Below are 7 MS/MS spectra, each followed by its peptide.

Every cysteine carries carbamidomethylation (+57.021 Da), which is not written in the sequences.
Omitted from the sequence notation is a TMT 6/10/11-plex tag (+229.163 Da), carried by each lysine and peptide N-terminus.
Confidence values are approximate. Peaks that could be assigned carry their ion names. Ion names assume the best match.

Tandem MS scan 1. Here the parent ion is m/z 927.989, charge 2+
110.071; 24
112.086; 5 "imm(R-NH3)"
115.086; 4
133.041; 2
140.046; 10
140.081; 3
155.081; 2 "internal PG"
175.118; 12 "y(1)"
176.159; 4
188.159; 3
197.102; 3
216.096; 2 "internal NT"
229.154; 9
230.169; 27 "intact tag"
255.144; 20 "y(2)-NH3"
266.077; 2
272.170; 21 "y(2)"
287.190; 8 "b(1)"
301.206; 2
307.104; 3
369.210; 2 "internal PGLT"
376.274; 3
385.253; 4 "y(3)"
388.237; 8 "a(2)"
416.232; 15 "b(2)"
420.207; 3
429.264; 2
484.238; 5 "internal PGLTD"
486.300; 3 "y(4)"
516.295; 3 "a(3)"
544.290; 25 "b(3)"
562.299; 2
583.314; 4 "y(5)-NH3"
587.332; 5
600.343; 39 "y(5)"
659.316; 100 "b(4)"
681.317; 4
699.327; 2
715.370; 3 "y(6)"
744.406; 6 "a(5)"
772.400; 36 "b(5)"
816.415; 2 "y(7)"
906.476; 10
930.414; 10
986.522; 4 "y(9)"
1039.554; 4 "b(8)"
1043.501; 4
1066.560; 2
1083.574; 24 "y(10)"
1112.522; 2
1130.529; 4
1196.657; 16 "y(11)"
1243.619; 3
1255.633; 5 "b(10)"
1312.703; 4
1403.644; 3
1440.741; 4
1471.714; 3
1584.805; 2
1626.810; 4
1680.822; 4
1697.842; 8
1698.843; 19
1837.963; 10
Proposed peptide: GEQDIPGLTDNTIPR - 99%

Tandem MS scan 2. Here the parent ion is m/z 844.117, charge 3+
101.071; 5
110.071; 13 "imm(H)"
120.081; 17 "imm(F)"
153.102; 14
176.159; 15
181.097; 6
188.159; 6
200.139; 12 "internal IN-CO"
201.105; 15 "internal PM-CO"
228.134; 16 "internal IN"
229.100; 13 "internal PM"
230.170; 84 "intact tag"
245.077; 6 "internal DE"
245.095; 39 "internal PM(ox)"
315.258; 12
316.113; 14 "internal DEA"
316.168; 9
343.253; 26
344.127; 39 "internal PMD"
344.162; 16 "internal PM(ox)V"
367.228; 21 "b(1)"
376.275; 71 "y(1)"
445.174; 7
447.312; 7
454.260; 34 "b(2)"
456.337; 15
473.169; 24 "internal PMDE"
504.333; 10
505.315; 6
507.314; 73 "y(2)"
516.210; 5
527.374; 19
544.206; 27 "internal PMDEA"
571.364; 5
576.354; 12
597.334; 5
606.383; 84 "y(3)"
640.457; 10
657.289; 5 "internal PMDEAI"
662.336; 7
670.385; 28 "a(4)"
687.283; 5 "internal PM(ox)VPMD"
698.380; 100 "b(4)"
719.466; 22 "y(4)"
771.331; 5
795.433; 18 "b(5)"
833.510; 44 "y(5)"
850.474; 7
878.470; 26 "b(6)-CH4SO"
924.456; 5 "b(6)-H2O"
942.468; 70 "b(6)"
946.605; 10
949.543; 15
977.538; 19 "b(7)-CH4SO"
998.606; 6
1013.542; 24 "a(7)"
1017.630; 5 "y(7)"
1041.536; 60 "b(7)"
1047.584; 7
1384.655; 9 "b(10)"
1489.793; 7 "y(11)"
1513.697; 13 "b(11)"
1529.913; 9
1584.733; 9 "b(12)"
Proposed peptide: HSPFPM(ox)VPMDEAINIVMK - 99%

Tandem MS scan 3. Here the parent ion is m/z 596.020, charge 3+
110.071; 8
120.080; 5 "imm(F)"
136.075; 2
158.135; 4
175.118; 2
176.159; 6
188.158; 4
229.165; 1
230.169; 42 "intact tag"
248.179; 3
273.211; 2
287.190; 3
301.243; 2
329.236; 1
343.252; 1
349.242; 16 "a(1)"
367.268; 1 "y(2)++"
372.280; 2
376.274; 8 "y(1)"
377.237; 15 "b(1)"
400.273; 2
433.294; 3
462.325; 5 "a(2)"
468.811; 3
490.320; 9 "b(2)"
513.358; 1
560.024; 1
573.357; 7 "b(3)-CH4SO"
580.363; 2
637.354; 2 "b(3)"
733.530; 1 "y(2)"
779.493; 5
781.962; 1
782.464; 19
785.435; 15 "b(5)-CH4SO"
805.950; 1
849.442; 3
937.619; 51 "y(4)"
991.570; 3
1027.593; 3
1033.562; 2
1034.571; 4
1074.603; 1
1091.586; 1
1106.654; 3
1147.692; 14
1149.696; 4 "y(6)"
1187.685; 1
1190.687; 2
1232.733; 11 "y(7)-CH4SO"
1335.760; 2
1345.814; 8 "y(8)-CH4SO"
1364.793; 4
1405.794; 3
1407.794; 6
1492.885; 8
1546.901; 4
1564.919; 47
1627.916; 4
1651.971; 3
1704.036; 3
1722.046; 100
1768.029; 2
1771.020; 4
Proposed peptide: FLM(ox)PDGFKK - 99%

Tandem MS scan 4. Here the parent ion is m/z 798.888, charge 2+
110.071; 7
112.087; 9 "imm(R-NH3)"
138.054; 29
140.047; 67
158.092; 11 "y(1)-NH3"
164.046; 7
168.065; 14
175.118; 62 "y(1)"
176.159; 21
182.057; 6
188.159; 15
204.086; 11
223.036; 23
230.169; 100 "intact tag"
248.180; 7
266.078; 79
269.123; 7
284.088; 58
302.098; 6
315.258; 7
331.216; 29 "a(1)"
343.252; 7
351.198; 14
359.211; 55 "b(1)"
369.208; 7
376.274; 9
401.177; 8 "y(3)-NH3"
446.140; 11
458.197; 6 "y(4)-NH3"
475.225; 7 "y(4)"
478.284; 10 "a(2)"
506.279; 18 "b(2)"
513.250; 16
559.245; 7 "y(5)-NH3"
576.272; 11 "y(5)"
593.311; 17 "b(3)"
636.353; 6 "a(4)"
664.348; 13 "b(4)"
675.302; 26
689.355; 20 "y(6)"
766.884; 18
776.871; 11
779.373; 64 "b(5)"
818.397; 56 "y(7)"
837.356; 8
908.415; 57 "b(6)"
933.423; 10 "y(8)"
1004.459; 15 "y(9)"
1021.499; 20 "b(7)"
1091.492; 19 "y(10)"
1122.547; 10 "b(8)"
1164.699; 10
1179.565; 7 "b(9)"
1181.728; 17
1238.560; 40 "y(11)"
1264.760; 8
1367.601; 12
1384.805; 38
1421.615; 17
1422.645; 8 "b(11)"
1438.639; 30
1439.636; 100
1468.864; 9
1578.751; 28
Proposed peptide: EFSADEITGNER - 99%

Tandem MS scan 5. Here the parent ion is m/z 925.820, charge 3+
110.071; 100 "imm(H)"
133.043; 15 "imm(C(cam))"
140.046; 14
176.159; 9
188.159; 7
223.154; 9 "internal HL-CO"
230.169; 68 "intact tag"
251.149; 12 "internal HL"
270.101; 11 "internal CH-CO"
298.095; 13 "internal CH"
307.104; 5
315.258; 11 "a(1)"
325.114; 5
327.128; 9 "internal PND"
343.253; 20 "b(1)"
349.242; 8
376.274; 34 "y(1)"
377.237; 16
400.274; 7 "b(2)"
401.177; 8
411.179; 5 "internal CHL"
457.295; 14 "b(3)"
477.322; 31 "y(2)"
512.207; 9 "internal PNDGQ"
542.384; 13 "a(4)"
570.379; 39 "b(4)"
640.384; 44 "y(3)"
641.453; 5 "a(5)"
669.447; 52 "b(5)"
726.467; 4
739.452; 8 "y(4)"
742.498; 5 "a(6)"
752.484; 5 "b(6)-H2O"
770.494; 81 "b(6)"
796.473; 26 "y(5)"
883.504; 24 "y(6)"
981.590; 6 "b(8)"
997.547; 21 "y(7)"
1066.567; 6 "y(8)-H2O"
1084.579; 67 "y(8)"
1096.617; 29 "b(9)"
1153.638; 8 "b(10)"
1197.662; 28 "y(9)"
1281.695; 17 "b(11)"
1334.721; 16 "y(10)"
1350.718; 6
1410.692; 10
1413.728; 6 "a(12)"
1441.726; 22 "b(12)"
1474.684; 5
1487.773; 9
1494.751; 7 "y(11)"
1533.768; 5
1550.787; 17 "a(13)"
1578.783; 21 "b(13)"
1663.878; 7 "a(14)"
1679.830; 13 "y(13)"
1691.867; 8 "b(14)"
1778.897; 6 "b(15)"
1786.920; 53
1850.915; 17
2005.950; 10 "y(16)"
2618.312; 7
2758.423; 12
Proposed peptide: LGGIVTPNDGQCHLSNSGVYTK - 99%

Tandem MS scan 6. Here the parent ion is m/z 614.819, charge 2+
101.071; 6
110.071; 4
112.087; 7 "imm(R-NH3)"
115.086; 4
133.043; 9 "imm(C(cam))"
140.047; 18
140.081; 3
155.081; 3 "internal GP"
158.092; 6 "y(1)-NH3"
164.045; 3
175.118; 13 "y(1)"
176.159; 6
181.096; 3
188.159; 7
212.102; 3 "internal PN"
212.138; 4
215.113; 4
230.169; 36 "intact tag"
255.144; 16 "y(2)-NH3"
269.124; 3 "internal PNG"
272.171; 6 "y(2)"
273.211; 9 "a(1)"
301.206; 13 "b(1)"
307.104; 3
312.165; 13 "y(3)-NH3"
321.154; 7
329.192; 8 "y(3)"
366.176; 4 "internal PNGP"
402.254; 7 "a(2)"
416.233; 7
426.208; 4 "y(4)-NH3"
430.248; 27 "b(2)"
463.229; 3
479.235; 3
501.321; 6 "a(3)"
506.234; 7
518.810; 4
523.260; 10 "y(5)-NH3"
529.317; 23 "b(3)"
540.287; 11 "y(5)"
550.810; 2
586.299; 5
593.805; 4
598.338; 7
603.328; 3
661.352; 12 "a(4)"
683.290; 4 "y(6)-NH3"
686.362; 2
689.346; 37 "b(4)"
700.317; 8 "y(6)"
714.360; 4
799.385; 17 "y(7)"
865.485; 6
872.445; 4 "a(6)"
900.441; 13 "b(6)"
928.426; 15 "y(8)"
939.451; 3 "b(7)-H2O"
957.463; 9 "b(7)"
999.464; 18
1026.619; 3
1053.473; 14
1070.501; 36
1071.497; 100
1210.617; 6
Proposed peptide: AEVCPNGPR - 99%

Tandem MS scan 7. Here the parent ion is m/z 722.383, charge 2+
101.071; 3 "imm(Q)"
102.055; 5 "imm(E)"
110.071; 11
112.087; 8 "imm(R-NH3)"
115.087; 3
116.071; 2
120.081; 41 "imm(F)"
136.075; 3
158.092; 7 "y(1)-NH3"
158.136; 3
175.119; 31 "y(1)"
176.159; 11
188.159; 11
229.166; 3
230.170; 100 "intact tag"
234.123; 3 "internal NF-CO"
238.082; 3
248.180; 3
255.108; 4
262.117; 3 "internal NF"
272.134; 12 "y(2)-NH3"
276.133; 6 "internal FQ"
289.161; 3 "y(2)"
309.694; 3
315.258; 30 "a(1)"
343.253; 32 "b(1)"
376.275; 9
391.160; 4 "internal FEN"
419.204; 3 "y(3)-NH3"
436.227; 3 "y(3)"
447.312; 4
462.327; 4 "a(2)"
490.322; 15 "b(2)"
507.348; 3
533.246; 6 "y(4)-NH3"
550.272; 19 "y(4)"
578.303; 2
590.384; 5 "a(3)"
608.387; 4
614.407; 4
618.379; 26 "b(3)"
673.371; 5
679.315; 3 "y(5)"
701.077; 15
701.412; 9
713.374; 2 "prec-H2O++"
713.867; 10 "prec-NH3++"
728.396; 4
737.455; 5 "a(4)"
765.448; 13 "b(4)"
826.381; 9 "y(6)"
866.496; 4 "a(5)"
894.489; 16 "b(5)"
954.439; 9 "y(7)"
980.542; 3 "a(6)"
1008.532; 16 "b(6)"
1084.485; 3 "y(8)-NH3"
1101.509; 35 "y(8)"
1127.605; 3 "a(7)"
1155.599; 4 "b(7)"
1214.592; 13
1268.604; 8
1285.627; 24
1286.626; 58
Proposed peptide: IFQFENFNR - 99%

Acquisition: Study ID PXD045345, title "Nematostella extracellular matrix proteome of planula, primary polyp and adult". Sample species: Nematostella vectensis. enzyme=trypsin. Instrument for these spectra: Q Exactive.